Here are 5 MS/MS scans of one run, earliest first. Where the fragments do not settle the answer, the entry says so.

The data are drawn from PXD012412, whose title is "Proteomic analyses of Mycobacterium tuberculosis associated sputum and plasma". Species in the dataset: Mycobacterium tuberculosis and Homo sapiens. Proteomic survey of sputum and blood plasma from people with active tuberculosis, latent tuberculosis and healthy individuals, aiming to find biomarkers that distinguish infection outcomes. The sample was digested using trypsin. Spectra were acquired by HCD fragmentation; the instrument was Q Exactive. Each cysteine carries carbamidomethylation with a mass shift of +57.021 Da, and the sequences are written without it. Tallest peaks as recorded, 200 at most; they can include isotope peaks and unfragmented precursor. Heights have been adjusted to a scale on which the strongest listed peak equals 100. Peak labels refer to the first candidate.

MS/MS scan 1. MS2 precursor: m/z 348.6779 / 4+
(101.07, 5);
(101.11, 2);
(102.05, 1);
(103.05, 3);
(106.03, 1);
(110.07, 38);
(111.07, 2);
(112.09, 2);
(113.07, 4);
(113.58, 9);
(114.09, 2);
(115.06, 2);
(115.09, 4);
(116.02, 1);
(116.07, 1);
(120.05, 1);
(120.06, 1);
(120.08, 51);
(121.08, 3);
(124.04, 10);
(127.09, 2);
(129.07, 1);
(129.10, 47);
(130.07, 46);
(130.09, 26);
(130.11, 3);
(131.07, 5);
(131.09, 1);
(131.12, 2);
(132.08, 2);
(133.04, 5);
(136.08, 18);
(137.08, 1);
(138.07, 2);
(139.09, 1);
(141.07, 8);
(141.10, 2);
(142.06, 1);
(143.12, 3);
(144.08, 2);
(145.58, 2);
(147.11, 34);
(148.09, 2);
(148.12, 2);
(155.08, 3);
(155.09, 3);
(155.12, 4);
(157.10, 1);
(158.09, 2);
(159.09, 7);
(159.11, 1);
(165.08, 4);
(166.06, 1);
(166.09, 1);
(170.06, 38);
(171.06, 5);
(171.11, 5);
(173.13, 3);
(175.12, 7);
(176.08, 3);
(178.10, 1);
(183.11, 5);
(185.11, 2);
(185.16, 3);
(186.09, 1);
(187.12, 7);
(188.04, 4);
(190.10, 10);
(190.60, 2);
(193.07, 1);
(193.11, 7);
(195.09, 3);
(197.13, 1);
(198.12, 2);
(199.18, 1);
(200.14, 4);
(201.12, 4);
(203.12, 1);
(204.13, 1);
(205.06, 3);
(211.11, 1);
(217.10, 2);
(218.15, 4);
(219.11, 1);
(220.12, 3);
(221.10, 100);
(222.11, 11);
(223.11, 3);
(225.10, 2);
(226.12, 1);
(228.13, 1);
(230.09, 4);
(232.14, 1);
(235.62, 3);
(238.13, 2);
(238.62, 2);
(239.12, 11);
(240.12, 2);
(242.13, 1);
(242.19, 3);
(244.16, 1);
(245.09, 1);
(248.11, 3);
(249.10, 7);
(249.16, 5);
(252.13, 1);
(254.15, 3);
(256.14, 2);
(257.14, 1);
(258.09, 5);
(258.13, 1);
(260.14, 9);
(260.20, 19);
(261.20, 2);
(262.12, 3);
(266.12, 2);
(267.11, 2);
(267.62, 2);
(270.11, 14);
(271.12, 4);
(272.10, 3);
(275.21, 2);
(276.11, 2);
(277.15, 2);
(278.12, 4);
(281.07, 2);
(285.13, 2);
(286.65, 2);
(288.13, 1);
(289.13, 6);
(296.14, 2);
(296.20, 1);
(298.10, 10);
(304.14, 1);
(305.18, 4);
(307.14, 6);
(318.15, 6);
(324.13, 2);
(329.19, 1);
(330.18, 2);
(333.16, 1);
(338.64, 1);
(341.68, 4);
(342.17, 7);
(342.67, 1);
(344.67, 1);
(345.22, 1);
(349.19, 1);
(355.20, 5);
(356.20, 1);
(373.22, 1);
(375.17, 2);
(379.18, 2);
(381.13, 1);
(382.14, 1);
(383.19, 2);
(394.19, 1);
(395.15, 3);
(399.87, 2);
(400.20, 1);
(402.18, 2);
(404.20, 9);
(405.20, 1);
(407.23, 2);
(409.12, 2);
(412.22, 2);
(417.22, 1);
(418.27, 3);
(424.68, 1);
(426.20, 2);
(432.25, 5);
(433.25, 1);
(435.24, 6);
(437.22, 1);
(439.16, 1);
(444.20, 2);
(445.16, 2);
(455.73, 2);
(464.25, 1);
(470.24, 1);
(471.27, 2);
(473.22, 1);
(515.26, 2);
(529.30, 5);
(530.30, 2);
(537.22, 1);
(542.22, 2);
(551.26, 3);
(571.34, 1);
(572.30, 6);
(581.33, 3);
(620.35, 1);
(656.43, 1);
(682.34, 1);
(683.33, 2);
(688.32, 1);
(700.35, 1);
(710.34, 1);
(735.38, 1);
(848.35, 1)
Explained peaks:
147.11: y1
275.21: y2
435.24: y3
572.30: y4
286.65: y4++
700.35: y5
407.23: y6++
171.11: b2
318.15: b3
129.10: y1-H2O
130.09: y1-NH3
417.22: y3-H2O
683.33: y5-NH3
342.17: y5-NH3++
455.73: y7-NH3++
254.15: b3-CH4SO
515.26: b5-CH4SO
143.12: a2
101.07: immonium Q
101.11: immonium K
110.07: immonium H
120.08: immonium F
133.04: immonium C(cam)
111.07: immonium H isotope
121.08: immonium F isotope
130.11: y1-H2O isotope
131.09: y1-NH3 isotope
148.12: y1 isotope
342.67: y5-NH3++ isotope
Sequence: LGM[Oxidation]FNIQHCKK
Chance of being right: 0.99
Alternatives: none
Explained intensity: 29%
Cleavages seen: 8 of 10
Probable co-eluting peptide: VPCHFPCK, charge 3, m/z 348.83; its peaks: b2 197.13, y2 307.14, y3 404.20, y4 551.26, y5 688.32, y6 848.35

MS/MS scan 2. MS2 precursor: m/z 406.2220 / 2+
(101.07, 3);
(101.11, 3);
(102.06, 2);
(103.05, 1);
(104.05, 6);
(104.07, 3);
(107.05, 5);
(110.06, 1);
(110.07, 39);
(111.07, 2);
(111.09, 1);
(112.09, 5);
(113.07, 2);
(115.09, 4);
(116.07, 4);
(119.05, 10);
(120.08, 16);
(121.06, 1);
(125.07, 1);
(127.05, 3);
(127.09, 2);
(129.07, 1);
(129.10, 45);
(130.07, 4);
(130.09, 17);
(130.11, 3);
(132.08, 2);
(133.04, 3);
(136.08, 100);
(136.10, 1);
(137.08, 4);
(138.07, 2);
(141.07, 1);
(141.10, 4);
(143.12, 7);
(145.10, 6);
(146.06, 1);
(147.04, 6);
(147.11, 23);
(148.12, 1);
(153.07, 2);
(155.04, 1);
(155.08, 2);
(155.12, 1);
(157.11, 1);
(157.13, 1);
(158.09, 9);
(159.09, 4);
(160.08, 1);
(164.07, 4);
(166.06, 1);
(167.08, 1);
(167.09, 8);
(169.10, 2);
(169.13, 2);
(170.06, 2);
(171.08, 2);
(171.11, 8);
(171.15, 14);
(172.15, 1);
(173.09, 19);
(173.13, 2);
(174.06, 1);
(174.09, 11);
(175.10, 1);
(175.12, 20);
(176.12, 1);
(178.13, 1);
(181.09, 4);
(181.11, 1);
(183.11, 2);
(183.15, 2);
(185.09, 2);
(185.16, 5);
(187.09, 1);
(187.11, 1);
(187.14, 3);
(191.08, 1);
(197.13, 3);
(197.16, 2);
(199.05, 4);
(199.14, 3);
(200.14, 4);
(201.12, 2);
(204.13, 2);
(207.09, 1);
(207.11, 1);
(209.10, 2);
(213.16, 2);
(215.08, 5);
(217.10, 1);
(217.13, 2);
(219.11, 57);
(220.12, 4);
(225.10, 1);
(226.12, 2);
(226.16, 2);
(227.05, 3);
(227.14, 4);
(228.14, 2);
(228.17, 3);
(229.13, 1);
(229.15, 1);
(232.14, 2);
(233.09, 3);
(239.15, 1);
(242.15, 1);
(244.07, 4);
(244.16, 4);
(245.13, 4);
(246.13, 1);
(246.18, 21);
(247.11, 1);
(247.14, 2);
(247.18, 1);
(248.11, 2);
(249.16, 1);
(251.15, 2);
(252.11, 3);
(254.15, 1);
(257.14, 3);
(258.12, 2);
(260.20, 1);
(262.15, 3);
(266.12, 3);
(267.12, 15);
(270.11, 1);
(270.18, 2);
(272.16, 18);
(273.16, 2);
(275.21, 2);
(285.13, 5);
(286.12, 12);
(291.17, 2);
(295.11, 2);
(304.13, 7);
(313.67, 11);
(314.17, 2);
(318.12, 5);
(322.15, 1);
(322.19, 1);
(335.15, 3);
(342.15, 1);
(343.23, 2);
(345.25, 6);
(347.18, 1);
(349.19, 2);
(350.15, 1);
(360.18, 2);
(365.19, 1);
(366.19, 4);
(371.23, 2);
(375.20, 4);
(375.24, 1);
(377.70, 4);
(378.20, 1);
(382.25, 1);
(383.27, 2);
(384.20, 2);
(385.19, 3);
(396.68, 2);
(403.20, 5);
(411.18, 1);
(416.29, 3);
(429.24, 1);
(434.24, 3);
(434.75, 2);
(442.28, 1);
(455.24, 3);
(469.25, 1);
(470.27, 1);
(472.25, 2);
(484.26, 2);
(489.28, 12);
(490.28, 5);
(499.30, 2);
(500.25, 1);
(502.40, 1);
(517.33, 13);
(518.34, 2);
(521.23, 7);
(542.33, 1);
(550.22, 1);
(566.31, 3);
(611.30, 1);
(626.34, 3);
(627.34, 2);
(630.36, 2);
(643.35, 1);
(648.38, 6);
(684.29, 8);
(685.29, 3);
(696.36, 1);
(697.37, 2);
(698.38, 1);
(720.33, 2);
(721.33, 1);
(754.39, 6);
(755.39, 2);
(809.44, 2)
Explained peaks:
147.11: y1
246.18: y2
345.25: y3
416.29: y4
517.33: y5
648.38: y6
295.11: b2
129.10: y1-H2O
130.09: y1-NH3
228.17: y2-H2O
229.15: y2-NH3
630.36: y6-H2O
267.12: a2
254.15: int(TAV-H2O)
270.18: int(AVV)
272.16: int(TAV)
286.12: int(MTA-H2O)
304.13: int(MTA)
371.23: int(TAVV)
403.20: int(MTAV)
101.11: immonium K
104.05: immonium M
136.08: immonium Y
130.11: y1-H2O isotope
137.08: immonium Y isotope
148.12: y1 isotope
247.18: y2 isotope
273.16: int(TAV) isotope
518.34: y5 isotope
Sequence: YMTAVVK
Chance of being right: 0.99
Alternatives: none
Explained intensity: 36%
Cleavages seen: 6 of 6

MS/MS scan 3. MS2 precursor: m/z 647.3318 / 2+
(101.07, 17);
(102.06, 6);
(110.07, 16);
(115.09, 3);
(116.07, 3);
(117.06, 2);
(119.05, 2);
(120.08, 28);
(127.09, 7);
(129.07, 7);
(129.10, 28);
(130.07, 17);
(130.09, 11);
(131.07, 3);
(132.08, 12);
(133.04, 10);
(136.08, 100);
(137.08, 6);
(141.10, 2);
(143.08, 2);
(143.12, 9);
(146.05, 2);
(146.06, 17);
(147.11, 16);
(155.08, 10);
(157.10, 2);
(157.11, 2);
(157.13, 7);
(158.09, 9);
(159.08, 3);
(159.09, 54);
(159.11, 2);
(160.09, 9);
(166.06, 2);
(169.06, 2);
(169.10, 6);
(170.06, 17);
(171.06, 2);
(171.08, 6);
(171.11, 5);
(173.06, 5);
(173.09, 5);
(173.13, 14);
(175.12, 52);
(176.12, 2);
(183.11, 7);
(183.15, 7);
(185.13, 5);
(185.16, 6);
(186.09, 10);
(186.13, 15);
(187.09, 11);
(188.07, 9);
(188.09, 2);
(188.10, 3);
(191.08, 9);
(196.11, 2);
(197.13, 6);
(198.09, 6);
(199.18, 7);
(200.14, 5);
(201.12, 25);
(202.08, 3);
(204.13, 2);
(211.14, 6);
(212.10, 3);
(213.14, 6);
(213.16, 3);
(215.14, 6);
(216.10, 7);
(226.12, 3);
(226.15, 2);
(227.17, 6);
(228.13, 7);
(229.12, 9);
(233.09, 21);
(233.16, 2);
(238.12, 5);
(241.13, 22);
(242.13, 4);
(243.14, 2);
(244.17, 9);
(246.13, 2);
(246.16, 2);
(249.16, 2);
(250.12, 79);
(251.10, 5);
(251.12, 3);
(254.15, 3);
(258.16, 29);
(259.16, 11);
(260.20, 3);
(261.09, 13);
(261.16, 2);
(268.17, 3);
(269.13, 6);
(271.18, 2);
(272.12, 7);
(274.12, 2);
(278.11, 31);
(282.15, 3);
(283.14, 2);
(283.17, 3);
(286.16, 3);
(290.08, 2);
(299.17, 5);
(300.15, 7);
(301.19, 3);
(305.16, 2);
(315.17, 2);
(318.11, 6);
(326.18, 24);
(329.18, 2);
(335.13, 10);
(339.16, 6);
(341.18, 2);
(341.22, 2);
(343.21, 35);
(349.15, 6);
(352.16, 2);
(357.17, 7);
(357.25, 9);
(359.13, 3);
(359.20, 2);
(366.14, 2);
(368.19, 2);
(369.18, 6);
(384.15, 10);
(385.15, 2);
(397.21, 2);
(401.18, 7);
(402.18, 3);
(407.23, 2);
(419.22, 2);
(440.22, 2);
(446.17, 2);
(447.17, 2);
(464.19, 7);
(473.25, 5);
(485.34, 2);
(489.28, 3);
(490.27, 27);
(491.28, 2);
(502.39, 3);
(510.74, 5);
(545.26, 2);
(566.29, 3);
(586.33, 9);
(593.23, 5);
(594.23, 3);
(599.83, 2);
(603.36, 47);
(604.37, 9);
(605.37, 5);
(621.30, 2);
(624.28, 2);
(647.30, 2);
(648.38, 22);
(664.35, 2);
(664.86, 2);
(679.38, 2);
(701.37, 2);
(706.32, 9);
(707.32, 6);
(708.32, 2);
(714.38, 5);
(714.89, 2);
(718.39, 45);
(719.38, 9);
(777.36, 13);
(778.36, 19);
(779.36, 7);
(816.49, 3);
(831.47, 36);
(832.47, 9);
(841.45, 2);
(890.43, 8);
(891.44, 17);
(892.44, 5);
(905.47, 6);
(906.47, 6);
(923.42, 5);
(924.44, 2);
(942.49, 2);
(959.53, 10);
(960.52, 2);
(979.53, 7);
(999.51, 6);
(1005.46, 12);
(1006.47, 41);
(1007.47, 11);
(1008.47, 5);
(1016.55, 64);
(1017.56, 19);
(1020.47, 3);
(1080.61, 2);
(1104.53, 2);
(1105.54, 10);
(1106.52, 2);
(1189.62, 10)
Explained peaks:
175.12: y1
246.16: y2
343.21: y3
490.27: y4
603.36: y5
718.39: y6
831.47: y7
959.53: y8
1016.55: y9
278.11: b2
335.13: b3
157.11: y1-H2O
158.09: y1-NH3
326.18: y3-NH3
473.25: y4-NH3
586.33: y5-NH3
701.37: y6-NH3
942.49: y8-NH3
999.51: y9-NH3
261.09: b2-NH3
318.11: b3-NH3
446.17: b4-NH3
250.12: a2
141.10: int(PA-CO)
169.10: int(PA)
186.09: int(GQ)
233.16: int(IF-CO)
261.16: int(IF)
299.17: int(GQL)
349.15: int(YGQ)
357.17: int(QLD)
101.07: immonium Q
120.08: immonium F
136.08: immonium Y
137.08: immonium Y isotope
176.12: y1 isotope
251.12: a2 isotope
491.28: y4 isotope
604.37: y5 isotope
605.37: y5 2nd isotope
719.38: y6 isotope
832.47: y7 isotope
960.52: y8 isotope
1017.56: y9 isotope
Sequence: NYGQLDIFPAR
Chance of being right: 0.99
Alternatives: none
Explained intensity: 43%
Cleavages seen: 9 of 10
Probable co-eluting peptide: WVDIALECER, charge 2, m/z 645.81; its peaks: b2 286.16, b3 401.18, y3 464.19, y4 593.23, y5 706.32, y6 777.36, y7 890.43, y8 1005.46, y9 1104.53

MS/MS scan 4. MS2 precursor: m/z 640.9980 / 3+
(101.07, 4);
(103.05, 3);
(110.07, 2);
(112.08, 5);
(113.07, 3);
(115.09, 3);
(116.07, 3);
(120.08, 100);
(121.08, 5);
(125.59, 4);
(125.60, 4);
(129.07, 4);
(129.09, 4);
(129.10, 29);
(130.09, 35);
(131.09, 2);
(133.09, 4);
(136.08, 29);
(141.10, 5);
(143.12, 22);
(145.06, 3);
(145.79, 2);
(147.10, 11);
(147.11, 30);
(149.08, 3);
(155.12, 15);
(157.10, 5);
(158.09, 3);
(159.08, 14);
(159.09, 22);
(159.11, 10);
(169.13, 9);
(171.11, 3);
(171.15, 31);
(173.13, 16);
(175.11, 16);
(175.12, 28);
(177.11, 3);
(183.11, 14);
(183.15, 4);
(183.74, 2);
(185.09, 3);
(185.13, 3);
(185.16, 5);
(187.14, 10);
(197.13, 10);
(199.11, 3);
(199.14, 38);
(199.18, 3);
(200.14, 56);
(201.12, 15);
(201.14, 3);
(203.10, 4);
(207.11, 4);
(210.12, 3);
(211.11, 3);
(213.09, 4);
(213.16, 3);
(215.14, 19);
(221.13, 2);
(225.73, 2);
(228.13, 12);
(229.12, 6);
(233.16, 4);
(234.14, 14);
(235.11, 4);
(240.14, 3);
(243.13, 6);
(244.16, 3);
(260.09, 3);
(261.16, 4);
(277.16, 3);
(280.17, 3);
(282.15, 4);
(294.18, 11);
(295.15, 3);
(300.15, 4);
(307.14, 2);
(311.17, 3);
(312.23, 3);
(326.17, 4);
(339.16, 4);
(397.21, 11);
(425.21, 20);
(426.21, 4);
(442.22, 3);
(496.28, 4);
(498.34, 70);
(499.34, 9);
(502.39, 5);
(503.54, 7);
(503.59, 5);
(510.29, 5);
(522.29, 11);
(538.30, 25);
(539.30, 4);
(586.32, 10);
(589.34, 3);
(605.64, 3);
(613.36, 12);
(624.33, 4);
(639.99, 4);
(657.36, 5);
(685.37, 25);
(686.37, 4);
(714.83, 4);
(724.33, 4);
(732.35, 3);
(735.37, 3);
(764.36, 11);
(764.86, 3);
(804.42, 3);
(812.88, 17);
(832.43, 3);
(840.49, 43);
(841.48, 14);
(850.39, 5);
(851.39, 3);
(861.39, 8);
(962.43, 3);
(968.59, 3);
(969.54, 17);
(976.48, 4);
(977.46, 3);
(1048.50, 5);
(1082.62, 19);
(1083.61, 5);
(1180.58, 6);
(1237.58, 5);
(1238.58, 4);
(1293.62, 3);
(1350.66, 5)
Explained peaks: no assignments
Sequence: no confident match

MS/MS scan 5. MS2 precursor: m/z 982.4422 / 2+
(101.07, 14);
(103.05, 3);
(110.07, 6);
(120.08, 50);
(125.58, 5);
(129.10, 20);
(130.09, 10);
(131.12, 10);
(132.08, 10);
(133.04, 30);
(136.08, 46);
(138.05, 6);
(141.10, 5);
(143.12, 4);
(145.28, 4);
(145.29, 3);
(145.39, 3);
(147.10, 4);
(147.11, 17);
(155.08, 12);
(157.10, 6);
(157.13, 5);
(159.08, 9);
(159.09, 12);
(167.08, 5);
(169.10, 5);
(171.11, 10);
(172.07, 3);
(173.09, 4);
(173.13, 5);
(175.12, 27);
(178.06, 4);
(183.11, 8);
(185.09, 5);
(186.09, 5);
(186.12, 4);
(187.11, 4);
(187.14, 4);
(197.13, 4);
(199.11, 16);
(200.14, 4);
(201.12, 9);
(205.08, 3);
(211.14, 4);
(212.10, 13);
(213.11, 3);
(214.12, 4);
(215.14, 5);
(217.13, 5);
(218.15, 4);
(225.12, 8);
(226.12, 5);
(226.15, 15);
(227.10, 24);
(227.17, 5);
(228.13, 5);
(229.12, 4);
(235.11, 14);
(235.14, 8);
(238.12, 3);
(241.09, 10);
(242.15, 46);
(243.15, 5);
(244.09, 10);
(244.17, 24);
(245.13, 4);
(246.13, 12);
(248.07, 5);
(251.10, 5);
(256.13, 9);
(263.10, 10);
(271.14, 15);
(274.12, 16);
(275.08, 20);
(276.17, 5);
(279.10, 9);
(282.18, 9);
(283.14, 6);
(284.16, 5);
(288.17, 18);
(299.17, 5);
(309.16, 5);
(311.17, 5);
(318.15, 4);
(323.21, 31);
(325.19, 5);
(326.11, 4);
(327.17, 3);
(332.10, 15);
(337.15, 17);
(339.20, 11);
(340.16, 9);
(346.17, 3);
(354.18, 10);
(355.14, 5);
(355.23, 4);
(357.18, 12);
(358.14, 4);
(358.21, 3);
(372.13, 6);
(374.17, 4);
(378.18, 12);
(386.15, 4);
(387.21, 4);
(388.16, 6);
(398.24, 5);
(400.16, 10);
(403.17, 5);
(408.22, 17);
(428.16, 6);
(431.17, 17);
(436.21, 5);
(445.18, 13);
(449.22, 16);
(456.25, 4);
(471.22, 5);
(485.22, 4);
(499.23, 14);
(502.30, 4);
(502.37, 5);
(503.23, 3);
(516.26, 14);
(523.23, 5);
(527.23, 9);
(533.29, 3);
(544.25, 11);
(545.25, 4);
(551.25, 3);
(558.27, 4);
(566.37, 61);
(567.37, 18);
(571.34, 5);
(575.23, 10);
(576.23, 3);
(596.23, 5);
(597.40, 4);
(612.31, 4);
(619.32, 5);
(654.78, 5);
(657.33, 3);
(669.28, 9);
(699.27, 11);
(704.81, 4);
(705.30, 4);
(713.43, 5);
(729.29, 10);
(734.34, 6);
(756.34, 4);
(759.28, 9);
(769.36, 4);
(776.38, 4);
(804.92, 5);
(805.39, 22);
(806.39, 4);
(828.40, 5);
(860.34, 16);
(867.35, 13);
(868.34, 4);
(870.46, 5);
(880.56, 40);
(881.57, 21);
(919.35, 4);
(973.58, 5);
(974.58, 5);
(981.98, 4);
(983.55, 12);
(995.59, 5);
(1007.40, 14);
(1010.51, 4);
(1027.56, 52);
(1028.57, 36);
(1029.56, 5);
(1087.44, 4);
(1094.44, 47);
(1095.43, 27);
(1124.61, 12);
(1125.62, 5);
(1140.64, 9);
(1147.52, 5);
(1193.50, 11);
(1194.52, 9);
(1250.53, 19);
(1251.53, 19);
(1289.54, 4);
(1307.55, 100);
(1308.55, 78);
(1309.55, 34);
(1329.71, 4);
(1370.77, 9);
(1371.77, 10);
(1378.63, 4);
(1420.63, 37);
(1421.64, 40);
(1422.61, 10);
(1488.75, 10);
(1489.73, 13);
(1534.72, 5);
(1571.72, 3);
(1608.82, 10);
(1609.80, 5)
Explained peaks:
175.12: y1
276.17: y2
596.23: y4
759.28: y5
860.34: y6
1007.40: y7
1094.44: y8
1193.50: y9
1250.53: y10
1307.55: y11
1420.63: y12
157.10: b2
271.14: b3
431.17: b4
544.25: b5
657.33: b6
1289.54: y11-H2O
527.23: b5-NH3
129.10: a2
403.17: a4
516.26: a5
214.12: int(GGV)
228.13: int(IGG)
332.10: int(GNC)
387.21: int(CLI)
388.16: int(NCL)
445.18: int(GNCL)
120.08: immonium F
133.04: immonium C(cam)
136.08: immonium Y
1251.53: y10 isotope
1308.55: y11 isotope
1309.55: y11 2nd isotope
1421.64: y12 isotope
Sequence: VGNCLIGGVSFTYCCTR
Chance of being right: 0.99
Alternatives: none
Explained intensity: 34%
Cleavages seen: 14 of 16